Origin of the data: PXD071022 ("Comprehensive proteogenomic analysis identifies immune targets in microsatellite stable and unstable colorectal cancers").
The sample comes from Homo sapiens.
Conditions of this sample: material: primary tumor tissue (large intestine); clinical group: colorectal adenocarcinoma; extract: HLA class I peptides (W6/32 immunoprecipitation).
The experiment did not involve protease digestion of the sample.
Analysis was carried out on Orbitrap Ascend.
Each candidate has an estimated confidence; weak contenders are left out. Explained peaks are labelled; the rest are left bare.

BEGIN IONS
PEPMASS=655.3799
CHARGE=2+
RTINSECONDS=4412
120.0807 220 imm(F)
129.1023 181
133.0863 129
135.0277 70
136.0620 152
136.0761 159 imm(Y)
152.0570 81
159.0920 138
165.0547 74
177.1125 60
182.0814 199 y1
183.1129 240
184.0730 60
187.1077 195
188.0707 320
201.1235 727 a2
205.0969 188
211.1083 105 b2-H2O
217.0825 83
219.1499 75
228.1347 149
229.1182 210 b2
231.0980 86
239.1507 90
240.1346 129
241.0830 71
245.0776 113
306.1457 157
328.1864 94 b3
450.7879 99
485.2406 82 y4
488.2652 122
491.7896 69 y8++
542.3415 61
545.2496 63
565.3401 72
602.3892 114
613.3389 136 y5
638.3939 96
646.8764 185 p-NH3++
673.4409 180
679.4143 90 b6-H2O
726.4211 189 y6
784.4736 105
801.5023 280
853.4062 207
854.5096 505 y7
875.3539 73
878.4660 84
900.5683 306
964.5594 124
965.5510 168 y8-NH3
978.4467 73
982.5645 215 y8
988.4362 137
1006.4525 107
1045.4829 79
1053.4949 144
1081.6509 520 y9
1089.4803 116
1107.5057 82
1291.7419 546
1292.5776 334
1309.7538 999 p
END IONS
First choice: EVVQKLKFGVY (confidence 99%)
Modified residues: none
Theoretical neutral mass: 1308.7442 Da
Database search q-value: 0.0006
Measured neutral mass: 1308.745 Da
Order not shown by the fragments: E1-V2, F8-V10